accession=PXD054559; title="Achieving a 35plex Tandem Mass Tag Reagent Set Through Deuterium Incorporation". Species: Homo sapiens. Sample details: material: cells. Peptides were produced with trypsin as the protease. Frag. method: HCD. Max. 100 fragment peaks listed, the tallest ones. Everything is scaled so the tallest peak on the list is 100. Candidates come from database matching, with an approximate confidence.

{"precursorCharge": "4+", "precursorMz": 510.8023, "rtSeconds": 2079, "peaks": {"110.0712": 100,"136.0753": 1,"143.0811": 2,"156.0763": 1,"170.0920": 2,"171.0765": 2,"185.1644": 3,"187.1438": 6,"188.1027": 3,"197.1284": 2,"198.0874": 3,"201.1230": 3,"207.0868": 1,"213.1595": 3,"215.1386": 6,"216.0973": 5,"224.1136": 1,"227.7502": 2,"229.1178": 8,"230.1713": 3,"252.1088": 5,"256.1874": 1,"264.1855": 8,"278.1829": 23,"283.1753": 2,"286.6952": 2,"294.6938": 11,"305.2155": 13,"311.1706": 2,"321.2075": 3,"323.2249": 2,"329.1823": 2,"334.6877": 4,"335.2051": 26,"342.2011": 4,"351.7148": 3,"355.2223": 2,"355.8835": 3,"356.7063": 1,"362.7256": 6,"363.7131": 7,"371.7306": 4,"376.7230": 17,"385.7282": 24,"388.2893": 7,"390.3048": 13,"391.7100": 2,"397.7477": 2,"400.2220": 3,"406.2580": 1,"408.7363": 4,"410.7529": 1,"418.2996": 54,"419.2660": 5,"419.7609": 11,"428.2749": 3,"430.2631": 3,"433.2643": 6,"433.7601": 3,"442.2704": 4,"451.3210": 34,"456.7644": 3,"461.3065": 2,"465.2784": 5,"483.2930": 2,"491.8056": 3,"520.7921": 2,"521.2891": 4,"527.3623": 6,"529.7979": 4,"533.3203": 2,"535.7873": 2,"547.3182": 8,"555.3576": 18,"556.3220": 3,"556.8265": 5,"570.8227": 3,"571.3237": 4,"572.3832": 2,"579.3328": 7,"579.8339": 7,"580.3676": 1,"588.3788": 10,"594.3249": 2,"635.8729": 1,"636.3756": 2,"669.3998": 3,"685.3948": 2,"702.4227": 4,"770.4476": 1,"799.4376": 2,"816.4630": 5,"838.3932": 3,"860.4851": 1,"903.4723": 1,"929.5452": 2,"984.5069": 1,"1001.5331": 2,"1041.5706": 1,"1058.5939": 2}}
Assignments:
| m/z | ion |
|---|---|
| 451.3210 | y1 +K[TMTpro] |
| 588.3788 | y2 +H |
| 294.6938 | y2++ |
| 702.4227 | y3 +N |
| 351.7148 | y3++ |
| 816.4630 | y4 +N |
| 408.7363 | y4++ |
| 929.5452 | y5 +I |
| 465.2784 | y5++ |
| 1058.5939 | y6 +E |
| 529.7979 | y6++ |
| 579.3328 | y7++ +V |
| 635.8729 | y8++ +I |
| 418.2996 | b1 +[TMTpro]-L |
| 555.3576 | b2 +H |
| 278.1829 | b2++ |
| 669.3998 | b3 +N |
| 335.2051 | b3++ |
| 770.4476 | b4 +T |
| 385.7282 | b4++ |
| 442.2704 | b5++ +I |
| 491.8056 | b6++ +V |
| 556.3220 | b7++ +E |
| 685.3948 | y3-NH3 |
| 799.4376 | y4-NH3 |
| 400.2220 | y4-NH3++ |
| 456.7644 | y5-NH3++ |
| 1041.5706 | y6-NH3 |
| 520.7921 | y6-H2O++ |
| 521.2891 | y6-NH3++ |
| 570.8227 | y7-NH3++ |
| 376.7230 | b4-H2O++ |
| 433.2643 | b5-H2O++ |
| 433.7601 | b5-NH3++ |
| 483.2930 | b6-NH3++ |
| 547.3182 | b7-H2O++ |
| 390.3048 | a1 |
| 527.3623 | a2 |
| 185.1644 | int. IV-CO |
| 187.1438 | int. TI-CO |
| 188.1027 | int. NT-CO |
| 197.1284 | int. TI-H2O |
| 198.0874 | int. NT-H2O |
| 201.1230 | int. VE-CO |
| 213.1595 | int. IV |
| 215.1386 | int. TI |
| 216.0973 | int. NT |
| 224.1136 | int. HN-CO |
| 229.1178 | int. VE |
| 252.1088 | int. HN |
| 311.1706 | int. NTI-H2O |
| 329.1823 | int. NTI |
| 342.2011 | int. IVE |
| 110.0712 | immonium H |
| 305.2155 | tag ion |
| 571.3237 | y7-NH3++ M+1 |
| 579.8339 | y7++ M+1 |
| 636.3756 | y8++ M+1 |
Proposed sequence: [TMTpro]-LHNTIVEINNHK[TMTpro] - 99%
Modified residues: a TMTpro tag on the N-terminus and a TMTpro tag on K12 | Error: +1.4 ppm | Share of listed intensity explained: 80% | Precursor neutral mass: 2039.180 Da | Residues whose order the peaks leave open: none